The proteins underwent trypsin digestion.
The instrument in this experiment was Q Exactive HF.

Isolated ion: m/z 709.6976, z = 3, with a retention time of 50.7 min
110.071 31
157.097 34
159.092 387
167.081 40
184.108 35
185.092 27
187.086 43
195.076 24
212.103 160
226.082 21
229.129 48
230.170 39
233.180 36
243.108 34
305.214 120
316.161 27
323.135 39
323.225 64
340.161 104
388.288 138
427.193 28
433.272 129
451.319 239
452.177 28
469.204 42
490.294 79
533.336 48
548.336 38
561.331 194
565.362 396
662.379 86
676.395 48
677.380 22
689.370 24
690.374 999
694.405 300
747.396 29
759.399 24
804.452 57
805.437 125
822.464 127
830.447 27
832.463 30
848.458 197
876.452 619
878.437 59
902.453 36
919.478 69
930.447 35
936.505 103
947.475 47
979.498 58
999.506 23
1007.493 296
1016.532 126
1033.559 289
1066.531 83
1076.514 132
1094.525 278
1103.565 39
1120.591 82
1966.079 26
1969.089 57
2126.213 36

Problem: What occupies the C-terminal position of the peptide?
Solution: The residue is lysine (K).

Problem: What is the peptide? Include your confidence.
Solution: [TMTpro]-QGAEWMSPNQENK[TMTpro] - almost certain

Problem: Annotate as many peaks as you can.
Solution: 451.319 = y1, 565.362 = y2, 694.405 = y3, 822.464 = y4, 936.505 = y5, 1033.559 = y6, 1120.591 = y7, 433.272 = b1, 490.294 = b2, 561.331 = b3, 690.374 = b4, 876.452 = b5, 1007.493 = b6, 1094.525 = b7, 548.336 = y2-NH3, 676.395 = y3-H2O, 677.380 = y3-NH3, 804.452 = y4-H2O, 805.437 = y4-NH3, 919.478 = y5-NH3, 1016.532 = y6-NH3, 1103.565 = y7-NH3, 1076.514 = b7-H2O, 533.336 = a3, 662.379 = a4, 848.458 = a5, 979.498 = a6, 1066.531 = a7, 157.097 = internal SP-CO, 167.081 = internal SP-H2O, 184.108 = internal PN-CO, 185.092 = internal SP, 212.103 = internal PN, 243.108 = internal NQ, 340.161 = internal PNQ, 427.193 = internal SPNQ, 469.204 = internal PNQE, 159.092 = immonium W, 305.214 = whole tag

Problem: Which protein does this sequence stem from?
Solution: Protocadherin 9 (Pcdh9, A0A8I5ZK96), residues 852 to 864; the same sequence is also encoded elsewhere (other genes: 1).

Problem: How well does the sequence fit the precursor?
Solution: Calc. m/z 709.6977, error -0.1 ppm.

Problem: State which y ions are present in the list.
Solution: y1, y2, y3, y4, y5, y6 and y7.